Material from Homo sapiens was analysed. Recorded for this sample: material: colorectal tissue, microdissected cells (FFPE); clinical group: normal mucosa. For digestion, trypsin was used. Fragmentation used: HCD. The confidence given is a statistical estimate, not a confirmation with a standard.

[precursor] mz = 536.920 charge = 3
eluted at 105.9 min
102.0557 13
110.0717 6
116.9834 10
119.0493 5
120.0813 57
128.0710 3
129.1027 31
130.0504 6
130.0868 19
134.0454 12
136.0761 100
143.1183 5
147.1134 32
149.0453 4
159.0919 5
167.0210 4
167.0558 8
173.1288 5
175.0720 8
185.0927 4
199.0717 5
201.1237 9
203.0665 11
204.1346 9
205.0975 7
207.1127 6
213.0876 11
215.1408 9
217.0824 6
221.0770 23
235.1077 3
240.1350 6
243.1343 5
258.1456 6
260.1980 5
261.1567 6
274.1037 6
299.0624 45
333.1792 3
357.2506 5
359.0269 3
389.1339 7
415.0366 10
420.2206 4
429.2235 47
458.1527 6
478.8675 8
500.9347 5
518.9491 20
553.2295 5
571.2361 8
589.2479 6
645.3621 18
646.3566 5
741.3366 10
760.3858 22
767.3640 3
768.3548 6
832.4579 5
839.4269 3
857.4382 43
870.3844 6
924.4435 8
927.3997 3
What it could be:
1. DSEGSLYPDGSSGPLK - 0.99
PTMs: none; Explained intensity: 57%; Protein: Hephaestin (HEPH, Q9BQS7); Precursor neutral mass: 1607.738 Da; Order taken from the database: D1-S2, E3-G4, S5-L6, G10-G13
Peaks accounted for: 102.0557 -> immonium E, 129.1027 -> y(1)-H2O, 130.0868 -> y(1)-NH3, 136.0761 -> immonium Y, 147.1134 -> y(1), 173.1288 -> int SL-CO, 175.0720 -> a(2), 185.0927 -> int PD-CO, 199.0717 -> int SE-H2O, 201.1237 -> int SL, 203.0665 -> b(2), 213.0876 -> int PD, 217.0824 -> int SE, 240.1350 -> int GSL-H2O, 258.1456 -> int GSL, 260.1980 -> y(2), 274.1037 -> int SEG, 357.2506 -> y(3), 389.1339 -> b(4), 420.2206 -> y(9)-H2O++, 429.2235 -> y(9)++, 458.1527 -> b(5)-H2O, 571.2361 -> b(6)-H2O, 589.2479 -> b(6), 645.3621 -> y(7), 760.3858 -> y(8), 839.4269 -> y(9)-H2O, 857.4382 -> y(9)